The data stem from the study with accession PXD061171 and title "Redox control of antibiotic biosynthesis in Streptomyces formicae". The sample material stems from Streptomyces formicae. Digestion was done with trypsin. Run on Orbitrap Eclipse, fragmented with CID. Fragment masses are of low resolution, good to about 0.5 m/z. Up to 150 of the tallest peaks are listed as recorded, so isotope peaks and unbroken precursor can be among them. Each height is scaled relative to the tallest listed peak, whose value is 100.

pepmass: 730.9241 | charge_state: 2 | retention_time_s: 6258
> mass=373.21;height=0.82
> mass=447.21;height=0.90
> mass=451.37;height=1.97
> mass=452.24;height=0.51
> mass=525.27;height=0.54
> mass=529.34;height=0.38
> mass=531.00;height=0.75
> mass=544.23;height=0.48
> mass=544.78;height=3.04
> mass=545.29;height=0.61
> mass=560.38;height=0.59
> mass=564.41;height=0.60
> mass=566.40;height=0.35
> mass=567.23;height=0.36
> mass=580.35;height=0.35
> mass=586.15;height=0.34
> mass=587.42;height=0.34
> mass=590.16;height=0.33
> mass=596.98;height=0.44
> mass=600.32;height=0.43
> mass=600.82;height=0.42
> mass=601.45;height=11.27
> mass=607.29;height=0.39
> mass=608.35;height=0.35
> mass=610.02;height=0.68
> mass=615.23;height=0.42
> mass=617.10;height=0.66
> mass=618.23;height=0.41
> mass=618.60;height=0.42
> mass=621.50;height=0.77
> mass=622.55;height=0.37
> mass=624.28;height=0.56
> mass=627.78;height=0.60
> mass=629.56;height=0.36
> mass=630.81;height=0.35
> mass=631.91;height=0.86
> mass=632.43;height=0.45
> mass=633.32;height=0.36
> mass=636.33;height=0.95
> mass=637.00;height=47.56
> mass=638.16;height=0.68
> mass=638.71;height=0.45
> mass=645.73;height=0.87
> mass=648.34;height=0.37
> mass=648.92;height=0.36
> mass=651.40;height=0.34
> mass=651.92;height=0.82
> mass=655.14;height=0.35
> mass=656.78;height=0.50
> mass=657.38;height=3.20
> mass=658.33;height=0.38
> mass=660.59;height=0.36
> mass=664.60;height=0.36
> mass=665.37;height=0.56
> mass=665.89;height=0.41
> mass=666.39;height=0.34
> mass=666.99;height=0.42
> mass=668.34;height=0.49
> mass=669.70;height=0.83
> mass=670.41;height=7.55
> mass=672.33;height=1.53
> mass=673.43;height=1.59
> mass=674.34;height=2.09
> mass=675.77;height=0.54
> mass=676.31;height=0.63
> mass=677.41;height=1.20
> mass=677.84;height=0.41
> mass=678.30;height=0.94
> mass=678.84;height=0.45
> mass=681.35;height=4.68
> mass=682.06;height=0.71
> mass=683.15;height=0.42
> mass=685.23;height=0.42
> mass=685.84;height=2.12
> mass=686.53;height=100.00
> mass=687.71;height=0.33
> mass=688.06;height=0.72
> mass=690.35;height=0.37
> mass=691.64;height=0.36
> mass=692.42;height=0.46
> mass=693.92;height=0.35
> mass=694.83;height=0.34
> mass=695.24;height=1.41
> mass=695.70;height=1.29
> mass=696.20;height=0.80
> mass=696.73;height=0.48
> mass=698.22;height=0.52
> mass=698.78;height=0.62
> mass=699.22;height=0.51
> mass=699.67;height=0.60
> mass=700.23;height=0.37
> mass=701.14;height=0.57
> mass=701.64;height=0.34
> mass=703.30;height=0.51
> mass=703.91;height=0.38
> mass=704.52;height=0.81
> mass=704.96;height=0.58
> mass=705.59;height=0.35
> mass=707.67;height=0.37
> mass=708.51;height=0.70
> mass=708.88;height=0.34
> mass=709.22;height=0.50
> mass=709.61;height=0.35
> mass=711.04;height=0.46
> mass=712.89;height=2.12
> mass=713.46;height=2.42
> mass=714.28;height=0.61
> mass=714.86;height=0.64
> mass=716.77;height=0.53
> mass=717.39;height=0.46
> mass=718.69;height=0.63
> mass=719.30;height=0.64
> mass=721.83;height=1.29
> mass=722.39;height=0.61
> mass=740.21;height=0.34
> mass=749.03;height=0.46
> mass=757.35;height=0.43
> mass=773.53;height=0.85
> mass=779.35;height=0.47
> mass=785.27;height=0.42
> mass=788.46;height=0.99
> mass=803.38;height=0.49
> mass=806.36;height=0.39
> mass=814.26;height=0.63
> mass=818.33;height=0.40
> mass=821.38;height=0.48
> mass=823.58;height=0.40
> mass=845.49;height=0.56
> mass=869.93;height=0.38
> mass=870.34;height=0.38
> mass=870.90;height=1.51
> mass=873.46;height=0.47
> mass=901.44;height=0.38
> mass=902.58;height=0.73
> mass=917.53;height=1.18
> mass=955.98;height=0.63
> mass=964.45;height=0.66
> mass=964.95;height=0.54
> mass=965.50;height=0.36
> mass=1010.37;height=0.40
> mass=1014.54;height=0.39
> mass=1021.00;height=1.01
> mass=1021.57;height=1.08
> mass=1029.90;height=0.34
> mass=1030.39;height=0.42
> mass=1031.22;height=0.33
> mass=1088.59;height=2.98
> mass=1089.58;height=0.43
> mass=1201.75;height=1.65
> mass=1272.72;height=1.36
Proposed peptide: [TMTpro]-AALLGDGWLAVA [fairly high]
Formula: C62[13C]7H110N14[15N]2O18; Calculated monoisotopic mass: 1459.8360 Da; Precursor mass error: -1.6 ppm; Share of listed intensity explained: 5%; Cleavages seen: 2 of 11; Species: Streptomyces formicae; Peptide ends: one end was not made by the enzyme; Stretches of unproven order: A1-W8, A10-A12
Peak labels: b9 2+ 601.45, b8 1088.59, b8 isotope 1089.58